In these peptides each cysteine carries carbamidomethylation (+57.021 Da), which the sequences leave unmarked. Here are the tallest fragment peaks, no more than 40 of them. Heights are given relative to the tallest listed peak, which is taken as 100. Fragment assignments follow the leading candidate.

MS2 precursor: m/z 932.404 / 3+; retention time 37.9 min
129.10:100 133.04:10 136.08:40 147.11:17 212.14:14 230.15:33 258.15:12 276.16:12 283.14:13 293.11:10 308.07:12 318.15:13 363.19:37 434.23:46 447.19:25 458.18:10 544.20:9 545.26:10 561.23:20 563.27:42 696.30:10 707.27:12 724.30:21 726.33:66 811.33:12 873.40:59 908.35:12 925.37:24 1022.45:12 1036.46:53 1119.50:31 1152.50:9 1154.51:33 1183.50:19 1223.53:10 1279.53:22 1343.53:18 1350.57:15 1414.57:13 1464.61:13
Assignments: y1 +K = 147.11, y2 +E = 276.16, y3 +S = 363.19, y4 +A = 434.23, y5 +E = 563.27, y6 +Y = 726.33, y7 +F = 873.40, y8 +Y = 1036.46, y9 +M(ox) = 1183.50, y10 +C = 1343.53, y11 +A = 1414.57, b2 +TK = 230.15, b10 = 1154.51, y1-H2O = 129.10, y2-H2O = 258.15, y5-H2O = 545.26, y9-CH4SO = 1119.50, y10-CH4SO = 1279.53, y11-CH4SO = 1350.57, y12-CH4SO = 1464.61, b2-H2O = 212.14, b9-H2O = 1022.45, int(YE) = 293.11, int(CM(ox)) = 308.07, int(PGY) = 318.15, int(PGYE) = 447.19, int(M(ox)YF) = 458.18, int(PGYEN) = 561.23, int(PGYENY) = 724.30, Imm-C(cam) = 133.04, Imm-Y = 136.08
Top candidate: TKPGYENYSNLNACM(ox)YFYEASEK, probability 99%
Modified residues: oxidation on M15
Matched intensity: 88%
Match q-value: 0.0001
Residues whose order the peaks leave open: T1-K2, P3-N10, L11-N12

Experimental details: Sample source (organism): Prevotella intermedia ATCC 25611 = DSM 20706. The sample: strain: ATCC 25611. Cleaved with trypsin. Tandem mass spectra were obtained on Orbitrap Fusion Lumos.